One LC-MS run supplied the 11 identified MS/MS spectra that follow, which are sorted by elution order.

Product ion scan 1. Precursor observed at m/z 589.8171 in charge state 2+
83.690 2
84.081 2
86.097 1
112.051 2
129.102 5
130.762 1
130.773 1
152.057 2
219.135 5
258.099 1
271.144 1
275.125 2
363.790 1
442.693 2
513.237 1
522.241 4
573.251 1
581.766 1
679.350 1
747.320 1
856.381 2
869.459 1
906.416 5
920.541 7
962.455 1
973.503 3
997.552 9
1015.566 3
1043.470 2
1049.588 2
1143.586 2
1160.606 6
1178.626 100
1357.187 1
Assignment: EEQRGLRKY, very likely
Bonds covered: 4 of 8
Assignments: 84.081 [immonium K-NH3]; 86.097 [immonium L/I]; 869.459 [b7]; 920.541 [y7]; 997.552 [b8]; 1049.588 [y8]; 1178.626 [parent]

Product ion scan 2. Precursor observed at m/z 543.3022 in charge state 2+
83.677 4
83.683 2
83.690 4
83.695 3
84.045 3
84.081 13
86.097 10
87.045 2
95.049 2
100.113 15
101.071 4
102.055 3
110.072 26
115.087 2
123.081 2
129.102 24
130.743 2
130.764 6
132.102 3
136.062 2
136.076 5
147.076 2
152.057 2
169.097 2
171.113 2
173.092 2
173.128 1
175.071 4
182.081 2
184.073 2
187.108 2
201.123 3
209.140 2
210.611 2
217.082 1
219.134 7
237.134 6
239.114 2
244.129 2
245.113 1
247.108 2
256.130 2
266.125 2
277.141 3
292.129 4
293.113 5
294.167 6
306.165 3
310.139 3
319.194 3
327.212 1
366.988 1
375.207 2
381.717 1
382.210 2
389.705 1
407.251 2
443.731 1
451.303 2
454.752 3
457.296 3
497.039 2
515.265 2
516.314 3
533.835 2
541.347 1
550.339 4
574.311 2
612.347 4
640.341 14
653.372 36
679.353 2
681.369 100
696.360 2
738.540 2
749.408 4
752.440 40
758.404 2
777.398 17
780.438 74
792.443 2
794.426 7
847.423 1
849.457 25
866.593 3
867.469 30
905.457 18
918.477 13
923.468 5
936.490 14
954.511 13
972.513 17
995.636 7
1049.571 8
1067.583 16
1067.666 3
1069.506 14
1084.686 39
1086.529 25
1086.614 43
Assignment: HRLHHVSSL, near certain
Bonds covered: 6 of 8
Assignments: 86.097 [immonium L/I]; 110.072 [immonium H]; 132.102 [y1]; 201.123 [y2-H2O]; 219.134 [y2]; 277.141 [b2-NH3]; 294.167 [b2]; 306.165 [y3]; 381.717 [b6-H2O 2+]; 382.210 [b6-NH3 2+]; 407.251 [b3]; 653.372 [a5]; 679.353 [y6]; 681.369 [b5]; 752.440 [a6]; 780.438 [b6]; 792.443 [y7]; 849.457 [b7-H2O]; 867.469 [b7]; 936.490 [b8-H2O]

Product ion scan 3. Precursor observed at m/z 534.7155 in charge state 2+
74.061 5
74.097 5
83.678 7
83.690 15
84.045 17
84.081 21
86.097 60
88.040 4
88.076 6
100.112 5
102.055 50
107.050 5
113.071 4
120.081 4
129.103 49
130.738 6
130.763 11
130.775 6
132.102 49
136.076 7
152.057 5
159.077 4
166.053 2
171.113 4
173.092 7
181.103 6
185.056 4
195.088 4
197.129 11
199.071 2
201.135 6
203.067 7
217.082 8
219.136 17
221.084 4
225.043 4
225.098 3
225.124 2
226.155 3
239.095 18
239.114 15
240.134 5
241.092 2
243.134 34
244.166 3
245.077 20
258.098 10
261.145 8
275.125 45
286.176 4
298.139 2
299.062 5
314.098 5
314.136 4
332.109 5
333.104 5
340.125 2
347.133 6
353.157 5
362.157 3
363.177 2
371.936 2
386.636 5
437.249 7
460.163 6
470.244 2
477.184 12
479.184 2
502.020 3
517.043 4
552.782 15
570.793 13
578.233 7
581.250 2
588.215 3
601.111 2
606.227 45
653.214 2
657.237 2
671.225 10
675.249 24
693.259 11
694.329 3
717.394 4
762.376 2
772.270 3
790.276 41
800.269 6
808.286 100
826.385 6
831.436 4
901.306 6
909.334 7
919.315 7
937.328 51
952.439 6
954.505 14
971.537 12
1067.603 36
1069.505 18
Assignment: HHSDESDEL, near certain
Bonds covered: 7 of 8
Assignments: 84.045 [immonium E-H2O]; 86.097 [immonium L/I]; 88.040 [immonium D]; 102.055 [immonium E]; 132.102 [y1]; 185.056 [int SD-H2O]; 199.071 [int ES-H2O]; 203.067 [int SD]; 217.082 [int ES]; 225.098 [int HS]; 239.095 [b4 2+]; 243.134 [y2-H2O]; 245.077 [int DE]; 261.145 [y2]; 275.125 [b2]; 314.098 [int SDE-H2O]; 332.109 [int SDE]; 340.125 [int HSD]; 347.133 [b6 2+]; 362.157 [b3]; 460.163 [b8-H2O 2+]; 477.184 [b4]; 578.233 [a5]; 588.215 [b5-H2O]; 606.227 [b5]; 675.249 [b6-H2O]; 693.259 [b6]; 790.276 [b7-H2O]; 808.286 [b7]; 909.334 [a8]; 919.315 [b8-H2O]; 937.328 [b8]

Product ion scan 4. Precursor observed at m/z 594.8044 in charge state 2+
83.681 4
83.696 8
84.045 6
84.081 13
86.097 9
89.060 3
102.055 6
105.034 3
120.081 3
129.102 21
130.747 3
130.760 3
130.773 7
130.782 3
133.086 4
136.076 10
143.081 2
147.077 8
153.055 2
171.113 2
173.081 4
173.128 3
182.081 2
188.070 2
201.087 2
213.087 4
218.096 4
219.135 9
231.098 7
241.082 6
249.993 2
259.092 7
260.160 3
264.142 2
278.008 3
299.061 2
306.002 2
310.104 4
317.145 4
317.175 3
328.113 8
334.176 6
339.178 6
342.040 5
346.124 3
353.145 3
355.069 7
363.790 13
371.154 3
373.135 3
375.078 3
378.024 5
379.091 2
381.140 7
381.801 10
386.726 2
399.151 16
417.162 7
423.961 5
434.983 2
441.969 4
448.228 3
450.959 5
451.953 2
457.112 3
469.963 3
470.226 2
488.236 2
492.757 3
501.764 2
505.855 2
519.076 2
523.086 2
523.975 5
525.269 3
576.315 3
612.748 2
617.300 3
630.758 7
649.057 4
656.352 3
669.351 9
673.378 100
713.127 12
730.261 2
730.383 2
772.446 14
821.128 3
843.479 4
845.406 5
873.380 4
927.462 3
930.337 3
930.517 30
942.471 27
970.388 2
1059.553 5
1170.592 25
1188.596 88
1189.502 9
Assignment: EESAVPKRSW, near certain
Bonds covered: 8 of 9
Assignments: 84.045 [immonium E-H2O]; 84.081 [immonium K-NH3]; 102.055 [a1]; 231.098 [a2]; 241.082 [b2-H2O]; 259.092 [b2]; 328.113 [b3-H2O]; 346.124 [b3]; 386.726 [y6 2+]; 399.151 [b4-H2O]; 417.162 [b4]; 448.228 [y3]; 492.757 [b9 2+]; 576.315 [y4]; 656.352 [y5-NH3]; 673.378 [y5]; 772.446 [y6]; 843.479 [y7]; 930.517 [y8]; 1059.553 [y9]; 1188.596 [parent]

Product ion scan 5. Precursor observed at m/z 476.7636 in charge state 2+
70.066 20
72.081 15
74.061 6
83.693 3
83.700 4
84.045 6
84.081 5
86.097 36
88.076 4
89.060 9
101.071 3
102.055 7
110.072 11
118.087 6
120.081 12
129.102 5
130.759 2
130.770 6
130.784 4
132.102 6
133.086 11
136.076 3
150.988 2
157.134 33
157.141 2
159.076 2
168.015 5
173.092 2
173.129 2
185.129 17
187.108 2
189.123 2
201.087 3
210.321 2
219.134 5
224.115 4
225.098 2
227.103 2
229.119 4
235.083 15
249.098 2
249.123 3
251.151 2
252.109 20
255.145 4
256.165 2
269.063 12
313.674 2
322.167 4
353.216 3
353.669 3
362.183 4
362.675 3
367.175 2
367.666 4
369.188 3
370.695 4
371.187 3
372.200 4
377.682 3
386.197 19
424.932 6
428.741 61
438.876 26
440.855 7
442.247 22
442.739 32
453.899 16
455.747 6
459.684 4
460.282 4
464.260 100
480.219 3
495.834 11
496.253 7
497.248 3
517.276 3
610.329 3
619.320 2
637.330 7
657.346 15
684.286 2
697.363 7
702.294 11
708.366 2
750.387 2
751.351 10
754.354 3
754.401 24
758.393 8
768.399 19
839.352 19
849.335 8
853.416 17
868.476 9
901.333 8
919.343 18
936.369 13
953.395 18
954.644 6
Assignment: ALASIQNHV, near certain
Bonds covered: 7 of 8
Assignments: 72.081 [immonium V]; 84.045 [immonium Q-NH3]; 86.097 [immonium L/I]; 101.071 [immonium Q]; 110.072 [immonium H]; 118.087 [y1]; 157.134 [a2]; 185.129 [b2]; 249.123 [y4 2+]; 255.145 [y2]; 256.165 [b3]; 369.188 [y3]; 480.219 [y4-NH3]; 497.248 [y4]; 610.329 [y5]; 697.363 [y6]; 750.387 [y7-H2O]; 768.399 [y7]

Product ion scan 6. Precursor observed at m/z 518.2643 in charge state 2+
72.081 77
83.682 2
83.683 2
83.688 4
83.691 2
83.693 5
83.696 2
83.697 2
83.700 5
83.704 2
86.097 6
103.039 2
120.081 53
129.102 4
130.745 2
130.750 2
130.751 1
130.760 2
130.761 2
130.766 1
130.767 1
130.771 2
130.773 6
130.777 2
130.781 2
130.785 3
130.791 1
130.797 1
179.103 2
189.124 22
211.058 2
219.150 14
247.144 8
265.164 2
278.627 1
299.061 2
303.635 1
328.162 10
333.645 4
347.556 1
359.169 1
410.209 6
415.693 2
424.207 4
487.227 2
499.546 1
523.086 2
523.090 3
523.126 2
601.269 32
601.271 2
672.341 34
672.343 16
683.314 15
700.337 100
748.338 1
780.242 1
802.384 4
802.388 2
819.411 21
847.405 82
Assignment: SRDQNVFVA, near certain
Bonds covered: 5 of 8
Assignments: 72.081 [immonium V]; 120.081 [immonium F]; 189.124 [y2]; 219.150 [int VF-CO]; 247.144 [int VF]; 359.169 [b3]; 415.693 [b7-NH3 2+]; 424.207 [b7 2+]; 487.227 [b4]; 601.269 [b5]; 672.343 [a6]; 683.314 [b6-NH3]; 700.337 [b6]; 819.411 [a7]; 847.405 [b7]

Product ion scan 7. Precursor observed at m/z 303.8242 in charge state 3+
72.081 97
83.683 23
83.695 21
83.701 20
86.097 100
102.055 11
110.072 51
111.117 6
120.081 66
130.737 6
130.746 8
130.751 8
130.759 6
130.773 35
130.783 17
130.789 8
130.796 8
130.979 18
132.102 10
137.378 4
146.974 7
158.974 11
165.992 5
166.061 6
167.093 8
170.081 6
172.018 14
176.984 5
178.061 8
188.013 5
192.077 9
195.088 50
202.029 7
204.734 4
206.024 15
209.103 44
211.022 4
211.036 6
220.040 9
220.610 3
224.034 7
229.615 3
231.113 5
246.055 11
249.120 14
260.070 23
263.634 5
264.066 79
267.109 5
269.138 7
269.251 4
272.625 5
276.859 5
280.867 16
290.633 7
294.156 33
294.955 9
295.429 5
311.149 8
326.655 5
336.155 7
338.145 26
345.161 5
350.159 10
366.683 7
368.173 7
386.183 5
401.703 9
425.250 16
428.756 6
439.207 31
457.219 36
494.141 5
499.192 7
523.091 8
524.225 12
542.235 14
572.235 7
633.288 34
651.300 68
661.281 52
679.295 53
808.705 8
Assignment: AHEFGHVL, near certain
Bonds covered: 6 of 7
Assignments: 72.081 [immonium V]; 86.097 [immonium L/I]; 102.055 [immonium E]; 110.072 [immonium H]; 120.081 [immonium F]; 132.102 [y1]; 209.103 [b2]; 294.156 [int GHV]; 338.145 [b3]; 425.250 [y4]; 524.225 [b5-H2O]; 542.235 [b5]; 651.300 [a6]; 661.281 [b6-H2O]; 679.295 [b6]

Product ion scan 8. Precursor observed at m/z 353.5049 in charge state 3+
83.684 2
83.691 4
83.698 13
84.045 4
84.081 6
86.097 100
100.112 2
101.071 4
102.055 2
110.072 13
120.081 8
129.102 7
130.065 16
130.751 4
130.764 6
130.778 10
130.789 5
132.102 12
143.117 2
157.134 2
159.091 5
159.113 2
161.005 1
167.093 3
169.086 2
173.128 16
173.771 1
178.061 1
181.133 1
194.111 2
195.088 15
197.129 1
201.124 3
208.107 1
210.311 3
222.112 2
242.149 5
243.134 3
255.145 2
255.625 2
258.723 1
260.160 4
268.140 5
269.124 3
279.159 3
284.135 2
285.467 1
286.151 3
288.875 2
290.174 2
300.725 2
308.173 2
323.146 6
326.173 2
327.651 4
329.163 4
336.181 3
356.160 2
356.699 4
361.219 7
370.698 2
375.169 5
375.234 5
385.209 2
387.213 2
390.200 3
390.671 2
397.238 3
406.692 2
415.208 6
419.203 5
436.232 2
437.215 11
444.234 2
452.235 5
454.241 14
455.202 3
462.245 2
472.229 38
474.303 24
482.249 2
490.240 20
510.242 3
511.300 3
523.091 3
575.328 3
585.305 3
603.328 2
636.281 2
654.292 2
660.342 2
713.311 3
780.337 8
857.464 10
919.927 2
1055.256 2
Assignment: TRDHGSWSL, near certain
Bonds covered: 4 of 8
Assignments: 86.097 [immonium L/I]; 110.072 [immonium H]; 132.102 [y1]; 159.091 [immonium W]; 201.124 [y2-H2O]; 255.625 [b4 2+]; 284.135 [b5 2+]; 327.651 [b6 2+]; 356.160 [b3-NH3]; 455.202 [b8-H2O 2+]; 482.249 [a4]; 510.242 [b4]; 636.281 [b6-H2O]; 654.292 [b6]

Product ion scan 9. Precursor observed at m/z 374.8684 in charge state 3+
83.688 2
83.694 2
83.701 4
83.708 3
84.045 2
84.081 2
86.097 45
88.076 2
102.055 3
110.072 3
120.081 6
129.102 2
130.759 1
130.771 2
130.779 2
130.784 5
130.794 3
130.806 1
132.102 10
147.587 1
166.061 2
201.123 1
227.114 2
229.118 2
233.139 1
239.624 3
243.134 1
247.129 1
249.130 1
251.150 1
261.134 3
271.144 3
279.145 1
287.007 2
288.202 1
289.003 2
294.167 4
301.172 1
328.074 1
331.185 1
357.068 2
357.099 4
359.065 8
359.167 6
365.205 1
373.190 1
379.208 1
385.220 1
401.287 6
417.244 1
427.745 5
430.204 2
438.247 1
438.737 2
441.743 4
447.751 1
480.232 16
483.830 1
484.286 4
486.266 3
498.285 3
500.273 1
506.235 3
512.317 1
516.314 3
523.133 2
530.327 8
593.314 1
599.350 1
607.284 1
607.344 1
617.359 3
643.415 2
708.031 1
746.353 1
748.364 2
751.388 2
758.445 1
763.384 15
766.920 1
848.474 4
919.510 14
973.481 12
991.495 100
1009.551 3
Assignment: SRDFTRLDL, near certain
Bonds covered: 6 of 8
Assignments: 86.097 [immonium L/I]; 120.081 [immonium F]; 132.102 [y1]; 227.114 [b2-NH3]; 229.118 [y2-H2O]; 247.129 [y2]; 359.167 [b3]; 373.190 [b6-H2O 2+]; 385.220 [int RLD]; 438.737 [b7 2+]; 486.266 [int TRLD]; 506.235 [b4]; 516.314 [y4]; 599.350 [y5-H2O]; 607.284 [b5]; 617.359 [y5]; 746.353 [b6-NH3]; 763.384 [b6]; 973.481 [b8-H2O]; 991.495 [b8]
Further peaks fit a co-eluting peptide: RHADLEIRL, 3+, precursor 374.88. Ions: 288.202 [y2]; 294.167 [b2]; 365.205 [b3]; 401.287 [y3]; 480.232 [b4]; 530.327 [y4]; 593.314 [b5]; 643.415 [y5]; 758.445 [y6]

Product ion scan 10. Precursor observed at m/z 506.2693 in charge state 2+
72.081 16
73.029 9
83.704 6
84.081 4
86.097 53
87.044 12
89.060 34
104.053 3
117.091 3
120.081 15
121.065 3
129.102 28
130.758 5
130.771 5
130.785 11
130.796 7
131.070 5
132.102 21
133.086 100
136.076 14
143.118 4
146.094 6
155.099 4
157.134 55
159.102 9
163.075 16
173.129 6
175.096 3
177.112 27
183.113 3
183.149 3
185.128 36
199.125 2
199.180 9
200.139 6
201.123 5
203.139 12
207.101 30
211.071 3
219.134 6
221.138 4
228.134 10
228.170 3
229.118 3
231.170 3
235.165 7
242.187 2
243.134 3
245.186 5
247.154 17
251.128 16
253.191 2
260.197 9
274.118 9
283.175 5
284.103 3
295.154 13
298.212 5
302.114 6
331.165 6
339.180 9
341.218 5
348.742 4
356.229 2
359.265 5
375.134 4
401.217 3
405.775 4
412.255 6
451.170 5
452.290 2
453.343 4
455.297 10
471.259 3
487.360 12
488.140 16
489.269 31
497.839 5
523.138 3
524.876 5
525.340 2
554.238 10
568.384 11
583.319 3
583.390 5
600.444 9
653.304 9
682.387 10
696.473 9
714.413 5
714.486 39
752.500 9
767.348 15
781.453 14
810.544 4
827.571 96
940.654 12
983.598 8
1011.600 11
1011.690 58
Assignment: GHVEMVNLL, very likely
Bonds covered: 4 of 8
Assignments: 72.081 [immonium V]; 86.097 [immonium L/I]; 104.053 [immonium M]; 132.102 [y1]; 245.186 [y2]; 341.218 [y3-H2O]; 554.238 [b5]; 653.304 [b6]; 767.348 [b7]
Further peaks fit a co-eluting peptide: ALLNIKVKL, 2+, precursor 506.35. Ions: 185.128 [b2]; 260.197 [y2]; 298.212 [b3]; 359.265 [y3]; 412.255 [b4]; 487.360 [y4]; 525.340 [b5]; 600.444 [y5]; 714.486 [y6]; 752.500 [b7]; 827.571 [y7]; 940.654 [y8]

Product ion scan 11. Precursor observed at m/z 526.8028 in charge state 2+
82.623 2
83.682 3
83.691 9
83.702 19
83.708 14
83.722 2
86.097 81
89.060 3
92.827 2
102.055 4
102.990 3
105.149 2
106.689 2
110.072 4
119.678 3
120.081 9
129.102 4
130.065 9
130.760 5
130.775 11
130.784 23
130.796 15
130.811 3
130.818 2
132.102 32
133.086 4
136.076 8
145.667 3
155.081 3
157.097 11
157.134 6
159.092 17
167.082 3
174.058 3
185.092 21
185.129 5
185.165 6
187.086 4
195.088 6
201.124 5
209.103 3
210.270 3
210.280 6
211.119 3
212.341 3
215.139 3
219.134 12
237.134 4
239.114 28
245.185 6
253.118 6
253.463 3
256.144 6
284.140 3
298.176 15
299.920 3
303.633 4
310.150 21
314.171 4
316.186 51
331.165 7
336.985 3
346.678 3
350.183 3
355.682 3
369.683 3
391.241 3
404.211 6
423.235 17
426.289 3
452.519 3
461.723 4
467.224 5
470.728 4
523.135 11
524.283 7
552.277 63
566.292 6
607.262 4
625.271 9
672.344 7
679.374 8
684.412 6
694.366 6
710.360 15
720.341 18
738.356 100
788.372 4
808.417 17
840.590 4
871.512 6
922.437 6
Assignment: VHTEVIELL, near certain
Bonds covered: 6 of 8
Assignments: 86.097 [immonium L/I]; 102.055 [immonium E]; 110.072 [immonium H]; 132.102 [y1]; 237.134 [b2]; 245.185 [y2]; 467.224 [b4]; 566.292 [b5]; 679.374 [b6]; 808.417 [b7]
Further peaks fit a co-eluting peptide: THALEWPSL, 2+, precursor 527.27. Ions: 219.134 [y2]; 239.114 [b2]; 310.150 [b3]; 316.186 [y3]; 423.235 [b4]; 552.277 [b5]; 738.356 [b6]; 922.437 [b8]

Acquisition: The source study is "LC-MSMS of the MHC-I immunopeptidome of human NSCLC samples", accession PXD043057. The sample under study is from Homo sapiens. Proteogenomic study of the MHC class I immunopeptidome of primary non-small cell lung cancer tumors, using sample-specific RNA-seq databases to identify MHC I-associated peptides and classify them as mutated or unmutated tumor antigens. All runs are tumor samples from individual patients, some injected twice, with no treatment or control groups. Recorded for this sample: material: lung tumor tissue; clinical group: non-small cell lung carcinoma; extract: MHC class I immunoprecipitation (W6/32), eluted peptides. Enzyme field: none; sample not digested. The spectra were recorded on orbitrap.